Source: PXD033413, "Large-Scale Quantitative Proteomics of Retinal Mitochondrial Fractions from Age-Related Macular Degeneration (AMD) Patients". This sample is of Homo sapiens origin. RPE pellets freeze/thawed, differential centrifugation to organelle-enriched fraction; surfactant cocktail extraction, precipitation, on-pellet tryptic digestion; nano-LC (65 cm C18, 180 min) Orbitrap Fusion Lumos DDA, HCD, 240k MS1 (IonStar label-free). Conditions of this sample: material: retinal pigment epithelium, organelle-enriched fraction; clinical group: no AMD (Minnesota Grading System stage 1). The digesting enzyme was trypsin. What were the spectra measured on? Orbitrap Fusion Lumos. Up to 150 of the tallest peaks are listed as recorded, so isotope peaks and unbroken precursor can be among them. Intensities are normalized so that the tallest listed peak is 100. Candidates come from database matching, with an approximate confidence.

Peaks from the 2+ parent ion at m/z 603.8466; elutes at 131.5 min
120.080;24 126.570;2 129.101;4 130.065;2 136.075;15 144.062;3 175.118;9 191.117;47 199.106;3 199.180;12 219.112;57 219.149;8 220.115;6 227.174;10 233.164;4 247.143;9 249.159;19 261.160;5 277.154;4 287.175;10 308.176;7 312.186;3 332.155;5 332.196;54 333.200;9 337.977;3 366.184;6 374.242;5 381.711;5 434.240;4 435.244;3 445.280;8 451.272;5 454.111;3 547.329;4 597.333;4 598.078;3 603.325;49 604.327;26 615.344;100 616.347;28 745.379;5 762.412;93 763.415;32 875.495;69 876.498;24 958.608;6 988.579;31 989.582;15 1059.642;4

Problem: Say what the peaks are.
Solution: y1 175.118; y5 615.344; y5^2+ 308.176; y6 762.412; y6^2+ 381.711; y7 875.495; y8 988.579; b2 219.112; b3 332.196; b4 445.280; y5-H2O 597.333; y6-NH3 745.379; a2 191.117; PT internal 199.106; LL-CO internal 199.180; LL internal 227.174; FL-CO internal 233.164; FL internal 261.160; FLL internal 374.242; Imm-F 120.080; b2 isotope 220.115; b3 isotope 333.200; y5 isotope 616.347; y6 isotope 763.415; y7 isotope 876.498; y8 isotope 989.582

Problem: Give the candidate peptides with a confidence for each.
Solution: AFLLFPTIER [99%]

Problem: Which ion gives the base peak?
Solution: What appears at m/z 615.344 is y5, namely the last 5 residues (PTIER), charge 1+.